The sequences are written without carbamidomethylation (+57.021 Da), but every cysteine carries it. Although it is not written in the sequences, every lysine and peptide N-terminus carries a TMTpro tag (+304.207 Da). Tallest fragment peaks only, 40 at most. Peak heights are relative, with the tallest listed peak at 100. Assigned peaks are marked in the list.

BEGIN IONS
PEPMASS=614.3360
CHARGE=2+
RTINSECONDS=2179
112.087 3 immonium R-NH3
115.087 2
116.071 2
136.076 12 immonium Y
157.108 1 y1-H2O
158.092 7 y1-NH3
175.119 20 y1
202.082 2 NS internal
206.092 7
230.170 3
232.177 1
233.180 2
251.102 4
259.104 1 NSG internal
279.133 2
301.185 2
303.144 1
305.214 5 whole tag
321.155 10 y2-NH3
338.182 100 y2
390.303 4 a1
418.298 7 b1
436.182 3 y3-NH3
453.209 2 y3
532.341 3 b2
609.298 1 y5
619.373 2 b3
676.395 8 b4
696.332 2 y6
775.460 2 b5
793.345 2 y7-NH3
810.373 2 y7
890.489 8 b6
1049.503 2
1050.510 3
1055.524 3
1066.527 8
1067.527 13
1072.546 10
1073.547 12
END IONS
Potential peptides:
- LNSGVDYR | almost certain, 99%
Calculated mass: 1226.6580 Da
Precursor error: -0.4 ppm
Matched intensity: 73%
Backbone bonds with an ion: 7 of 7
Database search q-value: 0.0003
From protein: U6 snRNA-associated Sm-like protein LSm6 (LSM6, P62312)
Position in protein: 24-31
Organism: Homo sapiens
Observed mass: 1226.657 Da
Order not shown by the fragments: none

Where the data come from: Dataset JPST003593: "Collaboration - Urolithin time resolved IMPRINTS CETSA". The sample derives from Homo sapiens. Sample details: strain: HEK293; material: cells; fraction: 8. The proteins were cleaved with trypsin. Instrument used: Q Exactive. Fragmentation used: HCD.